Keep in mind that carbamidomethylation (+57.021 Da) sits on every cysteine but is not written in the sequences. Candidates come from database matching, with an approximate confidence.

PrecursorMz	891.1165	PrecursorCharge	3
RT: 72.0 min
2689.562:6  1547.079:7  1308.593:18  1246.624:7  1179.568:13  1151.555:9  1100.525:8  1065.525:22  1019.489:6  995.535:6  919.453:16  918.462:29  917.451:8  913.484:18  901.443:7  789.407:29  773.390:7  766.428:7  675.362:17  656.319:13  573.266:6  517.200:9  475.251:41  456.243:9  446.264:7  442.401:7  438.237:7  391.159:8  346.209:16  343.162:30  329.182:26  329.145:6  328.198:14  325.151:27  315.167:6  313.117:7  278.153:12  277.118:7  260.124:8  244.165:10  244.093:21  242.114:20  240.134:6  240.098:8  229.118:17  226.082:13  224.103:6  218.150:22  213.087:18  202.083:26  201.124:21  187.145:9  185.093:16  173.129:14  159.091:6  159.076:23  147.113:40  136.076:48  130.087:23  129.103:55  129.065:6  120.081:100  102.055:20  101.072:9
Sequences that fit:
  TGTTIAEKDFSLVENFENSIEQAK: probable, 90%
Mods: none; Formula: C116H183N29O43; Share of listed intensity explained: 71%; Backbone bonds with an ion: 14 of 23; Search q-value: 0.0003; Residues whose order the peaks leave open: T1-G2, T4-D9, F10-S11, L12-V13, S19-I20
Annotation: immonium F (120.081); y1-H2O (129.103); y4 (475.251); y1 (147.113); b4-H2O (343.162); y7 (789.407); y8 (918.462); internal NS (202.083); y3-NH3 (329.182); y1-NH3 (130.087); b2 (159.076); y2 (218.150); y9 (1065.525); internal EN (244.093); y2-NH3 (201.124); b3-H2O (242.114); immonium E (102.055); y11 (1308.593); y6 (675.362); internal VE (229.118); y3 (346.209); y3-H2O (328.198); b7-H2O (656.319); y10 (1179.568); internal EN-H2O (226.082); immonium Q (101.072); b11 (1151.555); b5-H2O (456.243); b9 (917.451); internal ENF (391.159); b3 (260.124); b12-H2O (1246.624); y8-NH3 (901.443); internal FE (277.118); internal NSI (315.167); internal EQA (329.145)

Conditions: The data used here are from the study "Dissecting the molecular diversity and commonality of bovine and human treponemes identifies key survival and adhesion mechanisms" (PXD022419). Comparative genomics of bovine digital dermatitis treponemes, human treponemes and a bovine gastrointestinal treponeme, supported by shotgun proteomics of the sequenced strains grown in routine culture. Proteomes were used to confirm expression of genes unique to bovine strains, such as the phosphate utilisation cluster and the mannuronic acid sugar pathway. The peptides result from digestion with trypsin. Which instrument? Q Exactive.